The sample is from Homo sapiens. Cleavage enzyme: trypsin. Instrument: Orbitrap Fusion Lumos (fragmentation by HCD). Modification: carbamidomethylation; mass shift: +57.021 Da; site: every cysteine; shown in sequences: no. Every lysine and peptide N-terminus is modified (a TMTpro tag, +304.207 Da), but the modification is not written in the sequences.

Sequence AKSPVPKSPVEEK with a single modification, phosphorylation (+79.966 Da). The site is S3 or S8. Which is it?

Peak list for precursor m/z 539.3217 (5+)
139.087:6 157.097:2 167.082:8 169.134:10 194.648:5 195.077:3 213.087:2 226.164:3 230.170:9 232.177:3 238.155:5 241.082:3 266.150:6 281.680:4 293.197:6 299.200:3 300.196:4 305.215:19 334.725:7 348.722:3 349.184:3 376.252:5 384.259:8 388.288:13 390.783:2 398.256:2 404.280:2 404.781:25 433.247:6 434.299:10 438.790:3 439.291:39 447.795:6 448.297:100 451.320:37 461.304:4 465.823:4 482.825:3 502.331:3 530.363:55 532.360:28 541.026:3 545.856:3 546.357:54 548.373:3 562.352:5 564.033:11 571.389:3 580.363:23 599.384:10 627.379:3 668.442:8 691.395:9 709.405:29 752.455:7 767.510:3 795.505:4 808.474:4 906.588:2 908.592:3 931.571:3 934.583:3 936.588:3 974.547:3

The site turns out to be S8: AKSPVPKS(ph)PVEEK. When tested against b3(2+) at 448.297, b7(3+) at 541.026 and b5(2+) at 546.357, the placement at S8 holds and the placement at S3 does not.

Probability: 0.98
What each peak is: 226.164 -> y1(2+); 281.680 -> y2-18(2+); 305.215 -> intact tag; 376.252 -> b1; 404.781 -> b2(2+); 439.291 -> b3-18(2+); 448.297 -> b3(2+); 451.320 -> y1; 530.363 -> int. PK; 541.026 -> b7(3+); 546.357 -> b5(2+); 562.352 -> y2-18; 580.363 -> y2; 691.395 -> y3-18; 709.405 -> y3; 752.455 -> y8-98(2+); 808.474 -> y4; 974.547 -> y6-98